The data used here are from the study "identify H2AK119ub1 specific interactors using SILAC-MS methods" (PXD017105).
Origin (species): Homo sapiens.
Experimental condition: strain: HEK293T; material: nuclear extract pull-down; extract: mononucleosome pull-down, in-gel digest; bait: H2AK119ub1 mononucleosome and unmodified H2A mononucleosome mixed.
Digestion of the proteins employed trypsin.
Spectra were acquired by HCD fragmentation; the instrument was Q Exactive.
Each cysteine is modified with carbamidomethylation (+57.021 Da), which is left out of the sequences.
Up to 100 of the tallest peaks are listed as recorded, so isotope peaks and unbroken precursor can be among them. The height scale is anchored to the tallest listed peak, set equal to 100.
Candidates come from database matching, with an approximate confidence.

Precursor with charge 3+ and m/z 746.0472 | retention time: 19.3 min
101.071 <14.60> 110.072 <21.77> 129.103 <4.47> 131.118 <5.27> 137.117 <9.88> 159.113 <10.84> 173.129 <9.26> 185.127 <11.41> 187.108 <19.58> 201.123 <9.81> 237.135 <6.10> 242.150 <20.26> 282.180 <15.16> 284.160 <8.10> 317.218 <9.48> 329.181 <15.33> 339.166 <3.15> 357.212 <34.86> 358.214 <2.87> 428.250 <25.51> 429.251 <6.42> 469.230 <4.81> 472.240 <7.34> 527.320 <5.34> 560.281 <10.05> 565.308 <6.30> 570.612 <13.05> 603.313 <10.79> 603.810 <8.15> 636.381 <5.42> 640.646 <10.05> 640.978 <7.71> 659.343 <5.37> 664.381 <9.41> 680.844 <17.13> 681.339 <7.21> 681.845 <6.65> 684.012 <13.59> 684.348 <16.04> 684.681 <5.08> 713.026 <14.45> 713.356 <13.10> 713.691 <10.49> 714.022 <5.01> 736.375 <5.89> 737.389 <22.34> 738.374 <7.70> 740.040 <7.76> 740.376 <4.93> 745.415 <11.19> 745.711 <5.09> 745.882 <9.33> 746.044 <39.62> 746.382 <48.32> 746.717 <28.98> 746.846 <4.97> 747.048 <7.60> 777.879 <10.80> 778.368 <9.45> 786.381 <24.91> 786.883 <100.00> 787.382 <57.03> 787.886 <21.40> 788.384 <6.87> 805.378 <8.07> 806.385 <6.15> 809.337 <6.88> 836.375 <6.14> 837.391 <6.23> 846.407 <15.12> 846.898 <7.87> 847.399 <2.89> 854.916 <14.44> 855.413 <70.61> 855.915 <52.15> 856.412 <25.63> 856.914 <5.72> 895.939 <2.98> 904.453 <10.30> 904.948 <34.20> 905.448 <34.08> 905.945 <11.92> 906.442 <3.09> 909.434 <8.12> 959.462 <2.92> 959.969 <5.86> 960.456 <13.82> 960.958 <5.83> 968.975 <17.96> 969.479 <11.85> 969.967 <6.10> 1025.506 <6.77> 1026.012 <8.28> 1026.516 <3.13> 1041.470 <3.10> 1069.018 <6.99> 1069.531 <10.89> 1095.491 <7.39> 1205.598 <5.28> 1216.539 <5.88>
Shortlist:
- VSLQVHPDR(+10.01)VGEGDK(+8.01)EDATR(+10.01), confident
Calculated mass: 2235.1238 Da; Share of listed intensity explained: 78%; Bond coverage: 13 of 19; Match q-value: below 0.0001; Protein match: DnaJ homolog subfamily C member 9 (DNAJC9, Q8WXX5); Protein positions: 38-57; Order taken from the database: P7-D8, R9-V10, G11-E12, G13-D14, K15-E16, A18-T19
Assigned peaks: 786.883 y14++, 855.413 y15++, 787.382 y14++ 13C, 855.915 y15++ 13C, 746.382 prec+++ 13C, 746.044 prec+++, 357.212 y3, 904.948 y16++, 905.448 y16++ 13C, 746.717 prec+++ 13C2, 856.412 y15++ 13C2, 428.250 b4, 737.389 y6, 110.072 H immonium, 787.886 y14++ 13C2, 242.150 int. LQ, 187.108 b2, 968.975 y17++, 680.844 y12++, 684.348 y18+++ 13C, 329.181 int. SLQ, 282.180 b3-H2O, 846.407 y15-H2O++, 101.071 Q immonium, 713.026 y19+++, 960.456 y17-NH3++, 684.012 y18+++, 713.356 y19+++ 13C, 905.945 y16++ 13C2, 969.479 y17++ 13C, 185.127 y1, 159.113 a2, 777.879 y14-H2O++, 713.691 y19+++ 13C2, 201.123 int. SL, 778.368 y14-NH3++, 664.381 b6, 173.129 int. SL-CO, 1026.012 y18++ 13C, 909.434 y8, 846.898 y15-NH3++, 740.040 prec-H2O+++, 747.048 prec+++ 13C3, 1095.491 y10, 472.240 y4, 788.384 y14++ 13C3, 1025.506 y18++, 429.251 b4 13C, 237.135 int. VH, 959.969 y17-H2O++, 960.958 y17-NH3++ 13C, 856.914 y15++ 13C3, 636.381 a6, 527.320 b5, 684.681 y18+++ 13C2, 714.022 y19+++ 13C3, 740.376 prec-H2O+++ 13C, 1026.516 y18++ 13C2, 906.442 y16++ 13C3, 895.939 y16-H2O++, 847.399 y15-NH3++ 13C, 358.214 y3 13C